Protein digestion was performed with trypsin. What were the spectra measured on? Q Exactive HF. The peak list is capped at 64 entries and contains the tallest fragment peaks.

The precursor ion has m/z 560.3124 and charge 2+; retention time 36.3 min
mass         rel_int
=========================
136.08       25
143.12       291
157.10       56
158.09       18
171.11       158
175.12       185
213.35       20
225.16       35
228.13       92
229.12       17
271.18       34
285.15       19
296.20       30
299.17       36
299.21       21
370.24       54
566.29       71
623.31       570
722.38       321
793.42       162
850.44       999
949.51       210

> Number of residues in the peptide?
Peptide length = 11 residues.

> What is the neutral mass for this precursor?
Using (m/z − 1.00728) × 2, the mass is 1118.610 Da.

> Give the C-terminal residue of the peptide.
R = arginine.

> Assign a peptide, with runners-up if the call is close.
GLVGAVGYVER
Confidence: almost certain, 99%
Other possibilities: nothing close

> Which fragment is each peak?
immonium Y = 136.08 | a2 = 143.12 | internal VG = 157.10 | y1-NH3 = 158.09 | b2 = 171.11 | y1 = 175.12 | internal VGA = 228.13 | internal VE = 229.12 | internal GAVG = 285.15 | y4 = 566.29 | y5 = 623.31 | y6 = 722.38 | y7 = 793.42 | y8 = 850.44 | y9 = 949.51

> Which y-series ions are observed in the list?
y1, y4, y5, y6, y7, y8 and y9.

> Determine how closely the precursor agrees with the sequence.
The mass error is +1.6 ppm, as the calculated m/z is 560.3115.